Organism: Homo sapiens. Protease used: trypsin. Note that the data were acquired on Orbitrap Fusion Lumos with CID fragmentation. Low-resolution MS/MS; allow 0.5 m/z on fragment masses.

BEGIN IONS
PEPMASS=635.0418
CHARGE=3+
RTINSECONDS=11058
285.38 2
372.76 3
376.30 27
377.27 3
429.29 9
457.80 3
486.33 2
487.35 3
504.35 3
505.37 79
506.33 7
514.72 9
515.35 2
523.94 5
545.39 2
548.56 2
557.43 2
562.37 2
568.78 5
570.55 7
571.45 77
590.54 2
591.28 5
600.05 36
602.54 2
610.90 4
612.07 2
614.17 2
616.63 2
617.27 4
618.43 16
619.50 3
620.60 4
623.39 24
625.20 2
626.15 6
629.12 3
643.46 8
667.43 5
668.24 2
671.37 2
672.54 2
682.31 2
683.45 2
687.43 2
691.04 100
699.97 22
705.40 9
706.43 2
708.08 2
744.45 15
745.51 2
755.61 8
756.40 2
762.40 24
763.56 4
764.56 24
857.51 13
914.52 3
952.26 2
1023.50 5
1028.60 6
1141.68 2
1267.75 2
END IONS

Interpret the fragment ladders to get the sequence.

For precursor m/z 635.0418 and charge 3+: neutral mass 1902.104 Da.

y ladder as read from the C-terminus, with water plus a proton (19.018) as the base:
y1 376.30: +357.28 = K(+229.16)
y2 505.37: +129.07 = E
y3 618.43: +113.06 = L/I
y4 705.40: +86.97 = S
y5 762.40: +57.00 = G
Going from the last y ion to the whole peptide (MH+): 1140.71 = residues not identified by this step

b ions read from the N-terminal end; the starting point is a proton (1.007):
b 744.45: +743.44 = residues not identified by this step
b 857.51: +113.06 = L/I
b 914.52: +57.01 = G
b 1028.60: +114.08 = N
b 1141.68: +113.08 = L/I

That gives {743.44}LGNLGSLEK[TMT6plex]; these steps do not settle the rest. I and L are not distinguished.

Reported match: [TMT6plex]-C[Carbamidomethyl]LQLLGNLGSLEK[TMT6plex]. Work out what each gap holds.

The gap of 743.44 is [TMT6plex]-C[Carbamidomethyl]LQL, calculated 743.420.
The whole peptide comes to 1902.101 Da, against 1902.104 measured.

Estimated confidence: confident
Interpreted peaks: 376.30 is y1+, 505.37 is y2+, 618.43 is y3+, 705.40 is y4+, 762.40 is y5+, 523.94 is y8++, 744.45 is b4+, 857.51 is b5+, 914.52 is b6+, 457.80 is b6++, 1028.60 is b7+, 514.72 is b7++, 1141.68 is b8+, 571.45 is b8++, 600.05 is b9++, 643.46 is b10++, 699.97 is b11++, 764.56 is b12++, 487.35 is y2-H2O+, 687.43 is y4-H2O+, 562.37 is b8-H2O++, 1267.75 is b10-H2O+, 691.04 is b11-H2O++, 755.61 is b12-H2O++, 429.29 is y6-H2O++ or b5++, 377.27 is y1+ isotope, 506.33 is y2+ isotope, 619.50 is y3+ isotope, 706.43 is y4+ isotope, 745.51 is b4+ isotope, 763.56 is y5+ isotope